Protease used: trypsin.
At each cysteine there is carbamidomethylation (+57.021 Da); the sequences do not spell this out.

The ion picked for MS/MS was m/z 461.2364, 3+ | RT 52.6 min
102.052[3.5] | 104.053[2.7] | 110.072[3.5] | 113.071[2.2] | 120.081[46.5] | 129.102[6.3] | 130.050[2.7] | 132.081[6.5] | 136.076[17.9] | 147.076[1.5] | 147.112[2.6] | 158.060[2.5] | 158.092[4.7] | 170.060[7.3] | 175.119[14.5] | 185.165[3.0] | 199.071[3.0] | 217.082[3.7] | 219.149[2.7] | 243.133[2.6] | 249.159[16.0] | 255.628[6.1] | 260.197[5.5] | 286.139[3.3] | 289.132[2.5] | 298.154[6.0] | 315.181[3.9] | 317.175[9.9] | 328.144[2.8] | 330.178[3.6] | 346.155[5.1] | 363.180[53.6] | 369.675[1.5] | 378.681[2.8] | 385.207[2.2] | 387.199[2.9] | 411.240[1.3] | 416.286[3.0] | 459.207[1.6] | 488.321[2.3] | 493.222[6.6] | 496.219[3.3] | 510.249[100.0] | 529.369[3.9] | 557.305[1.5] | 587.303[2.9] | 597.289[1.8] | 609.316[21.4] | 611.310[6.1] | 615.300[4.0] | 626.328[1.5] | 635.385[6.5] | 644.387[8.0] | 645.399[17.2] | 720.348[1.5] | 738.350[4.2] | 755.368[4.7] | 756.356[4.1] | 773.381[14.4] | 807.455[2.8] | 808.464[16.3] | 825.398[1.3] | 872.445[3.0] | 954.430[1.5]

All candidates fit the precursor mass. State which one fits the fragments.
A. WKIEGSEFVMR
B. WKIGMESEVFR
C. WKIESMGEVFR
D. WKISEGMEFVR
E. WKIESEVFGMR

Best fit: E
Matched b and y ions by option: 6 for A, 4 for B, 7 for C, 5 for D and 14 for E.

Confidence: 99%
Fragment matches: {"104.053": "imm. M", "120.081": "imm. F", "158.092": "b(2)(2+)", "175.119": "y(1)", "199.071": "internal ES-H2O", "217.082": "internal ES", "243.133": "internal IE", "255.628": "y(4)(2+)", "289.132": "y(2)-NH3", "298.154": "b(2)-NH3", "315.181": "b(2)", "346.155": "y(3)-NH3", "363.180": "y(3)", "378.681": "b(6)-NH3(2+)", "387.199": "b(6)(2+)", "411.240": "b(3)-NH3", "459.207": "internal IESE", "493.222": "y(4)-NH3", "510.249": "y(4)", "557.305": "b(4)", "609.316": "y(5)", "626.328": "b(5)-H2O", "720.348": "y(6)-H2O", "738.350": "y(6)", "755.368": "b(6)-H2O", "756.356": "b(6)-NH3", "773.381": "b(6)", "825.398": "y(7)", "872.445": "b(7)", "954.430": "y(8)"}